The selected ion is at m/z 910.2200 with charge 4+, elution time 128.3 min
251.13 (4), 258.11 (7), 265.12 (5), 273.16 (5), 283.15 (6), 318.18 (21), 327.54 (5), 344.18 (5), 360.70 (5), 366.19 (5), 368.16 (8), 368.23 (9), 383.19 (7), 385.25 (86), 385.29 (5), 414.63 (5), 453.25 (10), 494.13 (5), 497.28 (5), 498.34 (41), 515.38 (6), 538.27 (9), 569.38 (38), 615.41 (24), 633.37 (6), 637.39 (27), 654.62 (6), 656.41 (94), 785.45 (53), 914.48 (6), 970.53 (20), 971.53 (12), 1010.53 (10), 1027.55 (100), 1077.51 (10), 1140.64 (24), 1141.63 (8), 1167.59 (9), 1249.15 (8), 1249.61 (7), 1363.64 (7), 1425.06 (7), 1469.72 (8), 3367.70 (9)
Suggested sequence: LGFYGLDESDLDKVFHLPTTTFIGGQESALPLR via the M+1 peak (prob. 90%)
Theoretical neutral mass: 3635.8512 Da; Source protein: 2-oxoglutarate dehydrogenase complex component E1 (OGDH, Q02218); Protein's organism: Homo sapiens; Precursor neutral mass: 3636.851 Da (M+1 peak); Stretches of unproven order: L1-F3, Y4-G5, L6-F22, G25-Q26, P31-R33
Fragment matches:
251.13 4 n/a
258.11 7 int(QE)
265.12 5 n/a
273.16 5 n/a
283.15 6 n/a
318.18 21 b3
327.54 5 n/a
344.18 5 n/a
360.70 5 n/a
366.19 5 n/a
368.16 8 int(GFY)
368.23 9 y3-NH3
383.19 7 n/a
385.25 86 y3
385.29 5 n/a
414.63 5 n/a
453.25 10 n/a
494.13 5 n/a
497.28 5 n/a
498.34 41 y4
515.38 6 n/a
538.27 9 b5
569.38 38 y5
615.41 24 n/a
633.37 6 n/a
637.39 27 n/a
654.62 6 n/a
656.41 94 y6
785.45 53 y7
914.48 6 n/a
970.53 20 y9
971.53 12 n/a
1010.53 10 y10-NH3
1027.55 100 y10
1077.51 10 n/a
1140.64 24 y11
1141.63 8 n/a
1167.59 9 n/a
1249.15 8 n/a
1249.61 7 n/a
1363.64 7 n/a
1425.06 7 n/a
1469.72 8 n/a
3367.70 9 n/a

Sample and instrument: The sample is from Homo sapiens. Sample conditions: material: cultured cells; fraction: HILIC fraction 12. Proteins were proteolysed with trypsin. How were the ions fragmented? By HCD.